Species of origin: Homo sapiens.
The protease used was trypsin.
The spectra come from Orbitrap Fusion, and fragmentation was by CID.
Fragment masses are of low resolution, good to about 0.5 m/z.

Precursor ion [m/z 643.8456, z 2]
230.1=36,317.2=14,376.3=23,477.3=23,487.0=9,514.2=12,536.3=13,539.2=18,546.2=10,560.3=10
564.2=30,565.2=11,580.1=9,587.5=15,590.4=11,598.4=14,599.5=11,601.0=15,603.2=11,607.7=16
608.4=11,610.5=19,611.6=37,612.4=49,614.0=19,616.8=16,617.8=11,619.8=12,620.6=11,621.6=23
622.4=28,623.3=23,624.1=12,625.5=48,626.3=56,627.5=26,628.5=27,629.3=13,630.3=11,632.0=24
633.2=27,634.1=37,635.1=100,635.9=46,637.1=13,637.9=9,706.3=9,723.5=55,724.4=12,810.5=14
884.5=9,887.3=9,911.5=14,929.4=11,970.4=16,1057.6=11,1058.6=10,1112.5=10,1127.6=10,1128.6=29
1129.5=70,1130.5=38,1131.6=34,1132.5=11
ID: [TMT6plex]-SC[Carbamidomethyl]SPSYK[TMT6plex]
How sure: near certain, 99%
Modified residues: a TMT 6/10/11-plex tag on the N-terminus, carbamidomethylation on C2 and a TMT 6/10/11-plex tag on K7
Molecular formula: C50[13C]8H93N11[15N]2O17S
Calculated monoisotopic mass: 1285.6742 Da
Precursor mass error: +1.9 ppm
Bond coverage: 6 of 6
Observed mass: 1285.677 Da
Fragment matches: b1 = 317.2; y1 = 376.3; a3 = 536.3; y2 = 539.2; b3-H2O = 546.2; b3 = 564.2; b3+i = 565.2; y3 = 626.3; y3+i = 627.5; p-H2O(2+) = 635.1; y4 = 723.5; y4+i = 724.4; y5 = 810.5; b6 = 911.5; y6 = 970.4